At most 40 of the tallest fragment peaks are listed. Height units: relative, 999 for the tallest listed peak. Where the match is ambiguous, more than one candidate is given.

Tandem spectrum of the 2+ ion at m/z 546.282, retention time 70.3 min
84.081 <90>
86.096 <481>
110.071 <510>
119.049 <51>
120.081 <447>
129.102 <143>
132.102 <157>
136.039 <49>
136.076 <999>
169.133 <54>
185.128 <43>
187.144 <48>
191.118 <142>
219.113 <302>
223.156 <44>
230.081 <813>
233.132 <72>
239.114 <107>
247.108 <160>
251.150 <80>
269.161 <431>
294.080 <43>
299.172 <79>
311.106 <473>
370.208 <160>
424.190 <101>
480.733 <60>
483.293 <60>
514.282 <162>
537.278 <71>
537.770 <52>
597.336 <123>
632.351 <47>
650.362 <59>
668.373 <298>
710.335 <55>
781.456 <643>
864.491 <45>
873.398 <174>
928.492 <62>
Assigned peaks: [(132.102, "y(1)"), (269.161, "y(2)"), (370.208, "y(3)"), (483.293, "y(4)"), (597.336, "y(5)"), (299.172, "y(5)^2"), (668.373, "y(6)"), (781.456, "y(7)"), (928.492, "y(8)"), (311.106, "b(2)"), (424.190, "b(3)"), (480.733, "b(8)^2"), (251.150, "y(2)-H2O"), (650.362, "y(6)-H2O"), (864.491, "y(8)-CH4SO"), (247.108, "b(2)-CH4SO"), (514.282, "prec-CH4SO^2"), (537.278, "prec-H2O^2"), (537.770, "prec-NH3^2"), (185.128, "internal LA"), (239.114, "internal TH"), (86.096, "imm(L/I)"), (110.071, "imm(H)"), (136.076, "imm(Y)")]
Rank 1: YM[Oxidation]LANLTHL (confidence 99%)
Modified residues: oxidation on M2 | Chemical formula: C49H78N12O14S | Share of listed intensity explained: 68% | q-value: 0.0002 | Organism: Homo sapiens

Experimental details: The material is from Homo sapiens. Sample details: run type: fraction series; strain: SK-N-MC expressing HLA-A*02:01; material: cells; health: Ewing sarcoma; treatment: interferon gamma; dose: 100 IU/mL; time: 24 h; extract: HLA class I peptides (bb7.2 immunoprecipitation); fraction: 1. Digestion enzyme: none used. Note that the data were acquired on Orbitrap Fusion with HCD fragmentation.